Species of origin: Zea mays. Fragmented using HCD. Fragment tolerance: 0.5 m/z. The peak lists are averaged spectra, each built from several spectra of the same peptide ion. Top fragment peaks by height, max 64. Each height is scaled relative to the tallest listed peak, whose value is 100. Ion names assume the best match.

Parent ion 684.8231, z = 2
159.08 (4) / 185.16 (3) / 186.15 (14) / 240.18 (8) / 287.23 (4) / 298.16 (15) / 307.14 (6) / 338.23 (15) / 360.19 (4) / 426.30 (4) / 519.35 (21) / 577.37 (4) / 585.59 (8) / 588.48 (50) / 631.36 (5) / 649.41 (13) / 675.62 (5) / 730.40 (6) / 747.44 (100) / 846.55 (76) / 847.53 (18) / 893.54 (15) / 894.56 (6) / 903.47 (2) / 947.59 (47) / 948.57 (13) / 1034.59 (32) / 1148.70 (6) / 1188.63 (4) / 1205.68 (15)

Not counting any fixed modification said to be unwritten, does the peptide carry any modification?
No.

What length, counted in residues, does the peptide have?
The peptide is 12 residues long.

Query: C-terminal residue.
That is arginine (R).

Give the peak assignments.
* 519.35 = y4
* 747.44 = y6
* 846.55 = y7
* 947.59 = y8
* 1034.59 = y9
* 1148.70 = y10
* 1205.68 = y11
* 287.23 = y2-NH3
* 631.36 = y5-NH3
* 730.40 = y6-NH3
* 1188.63 = y11-NH3
* 307.14 = a3
* 847.53 = y7 M+1
* 948.57 = y8 M+1

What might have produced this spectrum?
YGNSTVVENTER 0.99

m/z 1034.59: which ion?
m/z 1034.59 is due to y9, that is, the last 9 residues (STVVENTER), charge 1+.

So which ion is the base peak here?
Peak at m/z 747.44, assigned y6: the last 6 residues (VENTER), charge 1+.

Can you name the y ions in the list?
y4, y6, y7, y8, y9, y10 and y11.